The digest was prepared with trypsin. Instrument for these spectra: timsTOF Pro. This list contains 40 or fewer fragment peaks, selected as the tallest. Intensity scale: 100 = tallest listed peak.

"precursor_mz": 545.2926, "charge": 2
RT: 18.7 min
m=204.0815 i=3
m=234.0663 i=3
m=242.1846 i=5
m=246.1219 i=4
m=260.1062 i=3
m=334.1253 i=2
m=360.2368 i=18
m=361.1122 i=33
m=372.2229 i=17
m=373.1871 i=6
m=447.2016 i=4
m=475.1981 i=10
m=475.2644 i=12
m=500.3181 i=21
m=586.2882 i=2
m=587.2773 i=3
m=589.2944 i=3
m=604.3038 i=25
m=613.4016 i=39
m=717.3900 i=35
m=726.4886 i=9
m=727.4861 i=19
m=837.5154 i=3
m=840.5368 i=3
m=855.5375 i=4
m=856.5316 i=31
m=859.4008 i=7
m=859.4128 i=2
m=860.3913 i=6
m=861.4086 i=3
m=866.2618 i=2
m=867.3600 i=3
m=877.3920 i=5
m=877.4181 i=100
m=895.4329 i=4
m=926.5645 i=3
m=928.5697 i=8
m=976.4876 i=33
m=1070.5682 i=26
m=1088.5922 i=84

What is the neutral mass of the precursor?
The value is 1088.571 Da, the product of (m/z − 1.00728) and 2.

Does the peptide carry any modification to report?
Yes, the peptide is modified: carbamidomethylation on C3.

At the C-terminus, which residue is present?
Arginine (R).

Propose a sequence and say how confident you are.
IVC[Carbamidomethyl]LEDGKR
Posterior probability: 99%
Other candidates: nothing close

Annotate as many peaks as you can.
y(3) 360.24, y(4) 475.26, y(5) 604.30, y(6) 717.39, y(7) 877.42, y(8) 976.49, b(3) 373.19, y(5)-H2O 586.29, y(5)-NH3 587.28, y(7)-H2O 859.41, y(7)-NH3 860.39, int(VC[Carbamidomethyl]) 260.11

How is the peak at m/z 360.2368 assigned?
Peak m/z 360.2368 -> y(3): the last 3 residues (GKR), charge 1+.